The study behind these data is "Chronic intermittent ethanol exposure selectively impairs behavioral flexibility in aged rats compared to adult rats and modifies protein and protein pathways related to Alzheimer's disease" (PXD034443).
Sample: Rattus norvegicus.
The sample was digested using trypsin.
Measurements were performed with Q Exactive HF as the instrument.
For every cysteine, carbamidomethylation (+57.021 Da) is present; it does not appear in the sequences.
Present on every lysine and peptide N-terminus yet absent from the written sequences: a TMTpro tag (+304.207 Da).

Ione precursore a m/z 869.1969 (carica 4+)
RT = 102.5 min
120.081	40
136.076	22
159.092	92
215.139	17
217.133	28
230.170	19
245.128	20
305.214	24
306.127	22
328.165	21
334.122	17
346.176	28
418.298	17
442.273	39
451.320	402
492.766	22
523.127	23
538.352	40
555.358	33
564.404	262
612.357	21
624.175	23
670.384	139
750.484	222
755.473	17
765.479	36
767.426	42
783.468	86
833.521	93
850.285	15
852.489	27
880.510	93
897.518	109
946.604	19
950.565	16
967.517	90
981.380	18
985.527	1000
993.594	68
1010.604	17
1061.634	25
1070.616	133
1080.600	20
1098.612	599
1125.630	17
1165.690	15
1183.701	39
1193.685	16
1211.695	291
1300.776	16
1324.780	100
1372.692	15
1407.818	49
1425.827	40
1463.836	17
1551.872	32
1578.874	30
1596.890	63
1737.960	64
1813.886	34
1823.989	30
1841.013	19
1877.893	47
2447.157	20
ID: HLDLSDLILTGNPFTCSCDIM[Oxidation]WLK
Confidence in the match: almost certain, 99%
Also possible: -
PTMs: oxidation on M21
Calculated monoisotopic mass: 3472.7690 Da
Error: -3.0 ppm
Intensity explained: 88%
Backbone bonds with an ion: 18 of 23
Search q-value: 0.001
Observed mass: 3472.758 Da
Order taken from the database: S5-D6, G11-N12, P13-F14, T15-C16, S17-C18
Peak labels:
451.320	y1
564.404	y2
750.484	y3
897.518	y4
1010.604	y5
1125.630	y6
1372.692	y8
1877.893	y12
442.273	b1
555.358	b2
670.384	b3
783.468	b4
985.527	b6
1098.612	b7
1211.695	b8
1324.780	b9
1425.827	b10
1596.890	b12
1841.013	b14
833.521	y4-CH4SO
946.604	y5-CH4SO
1061.634	y6-CH4SO
1813.886	y12-CH4SO
852.489	b5-H2O
967.517	b6-H2O
1080.600	b7-H2O
1193.685	b8-H2O
1407.818	b10-H2O
1578.874	b12-H2O
1823.989	b14-NH3
2447.157	b19-NH3
755.473	a4
1070.616	a7
1183.701	a8
215.139	int. LT
217.133	int. PF-CO
245.128	int. PF
306.127	int. M[Oxidation]W-CO
328.165	int. PFT-H2O
334.122	int. M[Oxidation]W
346.176	int. PFT
523.127	int. CSCD
120.081	Imm-F
159.092	Imm-W
305.214	whole tag